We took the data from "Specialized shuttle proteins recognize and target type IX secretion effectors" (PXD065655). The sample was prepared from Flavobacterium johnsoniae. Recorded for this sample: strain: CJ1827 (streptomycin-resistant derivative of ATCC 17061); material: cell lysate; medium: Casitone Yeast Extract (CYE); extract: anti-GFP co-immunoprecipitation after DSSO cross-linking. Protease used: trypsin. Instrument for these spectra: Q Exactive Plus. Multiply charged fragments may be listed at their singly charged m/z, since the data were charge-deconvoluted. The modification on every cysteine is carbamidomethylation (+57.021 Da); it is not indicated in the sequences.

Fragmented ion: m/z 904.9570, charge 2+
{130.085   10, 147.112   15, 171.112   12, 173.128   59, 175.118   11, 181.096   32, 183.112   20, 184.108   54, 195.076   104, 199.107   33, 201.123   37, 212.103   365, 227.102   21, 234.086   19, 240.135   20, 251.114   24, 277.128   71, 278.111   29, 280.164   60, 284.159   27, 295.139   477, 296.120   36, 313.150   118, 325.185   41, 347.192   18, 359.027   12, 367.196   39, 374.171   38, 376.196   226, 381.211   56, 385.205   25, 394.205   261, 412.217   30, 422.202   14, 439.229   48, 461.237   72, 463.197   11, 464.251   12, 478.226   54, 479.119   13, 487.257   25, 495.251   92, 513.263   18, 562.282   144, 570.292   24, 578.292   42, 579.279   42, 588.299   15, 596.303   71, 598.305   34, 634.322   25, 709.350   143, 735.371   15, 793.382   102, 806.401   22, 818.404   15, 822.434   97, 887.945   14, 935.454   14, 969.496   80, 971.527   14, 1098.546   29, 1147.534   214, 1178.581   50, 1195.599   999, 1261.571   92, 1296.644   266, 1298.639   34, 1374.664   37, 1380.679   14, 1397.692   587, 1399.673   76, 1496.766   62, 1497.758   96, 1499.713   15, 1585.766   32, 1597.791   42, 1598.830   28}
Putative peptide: NPTVTTPEFLFTNAEK
Est. probability: 99%
Modified residues: none
Chemical formula: C82H125N19O27
Calculated mass: 1807.8992 Da
Intensity explained: 73%
Bond coverage: 13 of 15
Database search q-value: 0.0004
From protein: RagB/SusD domain protein (Fjoh_0404, A5FMX2)
Position in protein: 31-46
Organism: Flavobacterium johnsoniae
Measured neutral mass: 1807.899 Da
Residues whose order the peaks leave open: N1-P2, A14-E15
Peak identities: y1-NH3 130.085; y1 147.112; internal PT-CO 171.112; internal TV-CO 173.128; internal PT-H2O 181.096; internal TV-H2O 183.112; a2 184.108; b2-NH3 195.076; internal PT 199.107; internal TV 201.123; b2 212.103; internal PE 227.102; b3-H2O 295.139; b3 313.150; y3 347.192; internal PEF 374.171; b4-H2O 394.205; b4 412.217; y4 461.237; internal PEFL 487.257; b5-H2O 495.251; b5 513.263; y5 562.282; b6-H2O 596.303; y10 2+ 598.305; internal PEFLF 634.322; y6 709.350; internal PEFLFT 735.371; y7 822.434; y8 969.496; y9 1098.546; y10-NH3 1178.581; y10 1195.599; y11 1296.644; y12 1397.692; y13 1496.766; y13 13C 1497.758